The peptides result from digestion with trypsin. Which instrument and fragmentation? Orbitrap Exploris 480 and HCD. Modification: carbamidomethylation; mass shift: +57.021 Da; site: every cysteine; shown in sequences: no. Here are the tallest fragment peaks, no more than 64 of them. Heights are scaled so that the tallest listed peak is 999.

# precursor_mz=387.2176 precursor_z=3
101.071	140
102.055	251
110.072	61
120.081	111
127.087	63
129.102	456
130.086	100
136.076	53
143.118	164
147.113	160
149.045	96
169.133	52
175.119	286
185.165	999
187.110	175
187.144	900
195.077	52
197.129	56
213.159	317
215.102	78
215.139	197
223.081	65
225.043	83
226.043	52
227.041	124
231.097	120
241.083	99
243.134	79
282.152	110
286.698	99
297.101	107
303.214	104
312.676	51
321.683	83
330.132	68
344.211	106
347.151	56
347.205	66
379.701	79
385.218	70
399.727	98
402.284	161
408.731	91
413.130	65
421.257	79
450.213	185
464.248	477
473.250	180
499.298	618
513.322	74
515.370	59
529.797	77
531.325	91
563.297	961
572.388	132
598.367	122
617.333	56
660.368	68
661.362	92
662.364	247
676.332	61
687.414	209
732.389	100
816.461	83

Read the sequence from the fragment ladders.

The neutral mass of the precursor (m/z 387.2176, 3+) is 1158.631 Da.

Here is the y series, read from the C-terminus and starting from water plus a proton (19.018):
y1 175.119: +156.101 = R
y2 303.214: +128.095 = K
y3 402.284: +99.070 = V
y4 515.370: +113.086 = L/I
y5 572.388: +57.018 = G
y6 687.414: +115.026 = D
y7 816.461: +129.047 = E
From the final y ion to the full peptide (MH+): 343.18 = an open gap

The steps fix [343.18 Da]EDGLVKR, where a mass stands for residues that they leave open. I and L are not distinguished.

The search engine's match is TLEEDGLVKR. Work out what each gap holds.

TLE accounts for the 343.18 gap (calc. 343.174).
The peptide's calculated mass is 1158.624 Da.

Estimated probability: 0.90
Assigned peaks:
y1: 175.12
y2: 303.21
y3: 402.28
y4: 515.37
y5: 572.39
y5^2: 286.70
y6: 687.41
y6^2: 344.21
y7: 816.46
y7^2: 408.73
y8^2: 473.25
y9^2: 529.80
b2: 215.14
y7-H2O^2: 399.73
y8-H2O^2: 464.25
b2-H2O: 197.13
a2: 187.14
imm. E: 102.06